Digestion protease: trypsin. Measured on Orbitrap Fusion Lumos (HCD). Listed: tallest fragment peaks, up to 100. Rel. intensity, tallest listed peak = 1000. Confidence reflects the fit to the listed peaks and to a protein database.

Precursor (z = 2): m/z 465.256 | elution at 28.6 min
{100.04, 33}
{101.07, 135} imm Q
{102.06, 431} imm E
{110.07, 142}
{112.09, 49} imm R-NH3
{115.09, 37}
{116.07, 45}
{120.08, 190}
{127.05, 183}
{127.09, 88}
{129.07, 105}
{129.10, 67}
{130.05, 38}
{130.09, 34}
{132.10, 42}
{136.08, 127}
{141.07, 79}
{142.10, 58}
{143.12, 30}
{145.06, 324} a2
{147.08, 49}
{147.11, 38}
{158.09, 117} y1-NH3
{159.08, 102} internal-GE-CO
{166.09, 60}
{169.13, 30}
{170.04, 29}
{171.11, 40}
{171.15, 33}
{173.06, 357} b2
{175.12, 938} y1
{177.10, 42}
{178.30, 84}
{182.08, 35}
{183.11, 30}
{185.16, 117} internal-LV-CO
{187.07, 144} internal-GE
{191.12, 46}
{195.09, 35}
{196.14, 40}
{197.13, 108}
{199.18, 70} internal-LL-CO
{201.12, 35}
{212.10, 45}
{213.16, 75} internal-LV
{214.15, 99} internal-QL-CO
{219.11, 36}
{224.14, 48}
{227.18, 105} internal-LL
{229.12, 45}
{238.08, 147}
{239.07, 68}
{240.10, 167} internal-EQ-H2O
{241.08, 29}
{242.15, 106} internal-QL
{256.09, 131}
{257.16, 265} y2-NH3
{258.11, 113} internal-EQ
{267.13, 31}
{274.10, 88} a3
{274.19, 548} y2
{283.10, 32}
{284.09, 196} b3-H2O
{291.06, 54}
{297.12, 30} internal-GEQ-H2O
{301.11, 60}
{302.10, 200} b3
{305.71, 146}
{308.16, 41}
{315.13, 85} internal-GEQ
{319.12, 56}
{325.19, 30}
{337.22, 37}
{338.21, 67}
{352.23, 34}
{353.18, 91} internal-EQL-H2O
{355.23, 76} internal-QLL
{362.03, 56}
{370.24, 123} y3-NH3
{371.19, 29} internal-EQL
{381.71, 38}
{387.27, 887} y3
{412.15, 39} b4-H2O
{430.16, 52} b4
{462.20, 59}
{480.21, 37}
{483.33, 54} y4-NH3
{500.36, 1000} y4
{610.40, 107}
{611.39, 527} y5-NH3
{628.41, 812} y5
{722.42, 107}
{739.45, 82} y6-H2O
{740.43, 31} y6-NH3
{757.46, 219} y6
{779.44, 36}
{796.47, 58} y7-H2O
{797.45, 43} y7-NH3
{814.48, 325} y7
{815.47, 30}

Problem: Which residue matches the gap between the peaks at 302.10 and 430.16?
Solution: The spacing of 128.06 matches glutamine (Q), whose residue mass is 128.06.

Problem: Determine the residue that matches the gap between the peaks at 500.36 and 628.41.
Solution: Spacing 128.05 -> glutamine (Q), residue mass 128.06.

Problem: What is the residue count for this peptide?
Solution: Length: 8 residues.

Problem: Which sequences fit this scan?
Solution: N(deam)GEQLLVR (confident, 99%)

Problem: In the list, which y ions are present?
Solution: y1, y2, y3, y4, y5, y6 and y7.